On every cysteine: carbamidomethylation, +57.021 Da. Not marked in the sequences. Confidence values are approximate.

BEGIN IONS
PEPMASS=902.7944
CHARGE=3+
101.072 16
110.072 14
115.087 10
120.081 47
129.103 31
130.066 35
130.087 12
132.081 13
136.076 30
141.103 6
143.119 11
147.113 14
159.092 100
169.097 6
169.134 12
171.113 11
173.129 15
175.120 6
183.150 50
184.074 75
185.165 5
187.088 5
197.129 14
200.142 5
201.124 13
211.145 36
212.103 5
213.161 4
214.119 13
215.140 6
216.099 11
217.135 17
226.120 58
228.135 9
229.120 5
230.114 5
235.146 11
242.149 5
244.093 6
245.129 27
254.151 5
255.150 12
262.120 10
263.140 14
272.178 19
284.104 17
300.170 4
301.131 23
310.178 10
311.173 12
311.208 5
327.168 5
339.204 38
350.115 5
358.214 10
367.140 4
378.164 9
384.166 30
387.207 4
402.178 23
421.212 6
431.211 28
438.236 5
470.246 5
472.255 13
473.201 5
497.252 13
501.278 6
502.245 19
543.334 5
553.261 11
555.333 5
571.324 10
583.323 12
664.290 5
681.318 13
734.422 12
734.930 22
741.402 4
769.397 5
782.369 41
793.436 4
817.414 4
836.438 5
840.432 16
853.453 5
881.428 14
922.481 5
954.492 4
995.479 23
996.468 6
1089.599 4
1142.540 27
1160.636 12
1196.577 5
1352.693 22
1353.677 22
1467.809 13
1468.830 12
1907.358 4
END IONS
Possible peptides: {"WNTLPQLPFWAPLFNVTQDQYK": "99%"}
Monoisotopic mass: 2705.3642 Da
Intensity explained: 46%
Backbone bonds with an ion: 13 of 21
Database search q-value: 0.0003
Protein match: Uncharacterized protein (NCU06008, Q7S2E9)
Position in protein: 61-82
Species: Neurospora crassa
Observed mass: 2705.361 Da
Annotated peaks: {"147.11": "y1", "310.18": "y2", "438.24": "y3", "553.26": "y4", "681.32": "y5", "782.37": "y6", "881.43": "y7", "995.48": "y8", "1142.54": "y9", "1352.69": "y11", "301.13": "b2", "402.18": "b3", "853.45": "b7", "129.10": "y1-H2O", "130.09": "y1-NH3", "421.21": "y3-NH3", "664.29": "y5-NH3", "284.10": "b2-NH3", "384.17": "b3-H2O", "497.25": "b4-H2O", "836.44": "b7-NH3", "339.20": "int(LPQ)", "358.21": "int(LPF)", "431.21": "int(PFW)", "472.26": "int(PLFN)", "473.20": "int(TQDQ)", "502.25": "int(PFWA)", "571.32": "int(PLFNV)", "583.32": "int(PQLPF)", "101.07": "imm Q", "120.08": "imm F", "136.08": "imm Y", "159.09": "imm W"}

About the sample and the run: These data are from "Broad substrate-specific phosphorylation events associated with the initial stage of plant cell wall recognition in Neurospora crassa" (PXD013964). The sample was obtained from Neurospora crassa. For digestion, trypsin was used. MS/MS acquired on Q Exactive.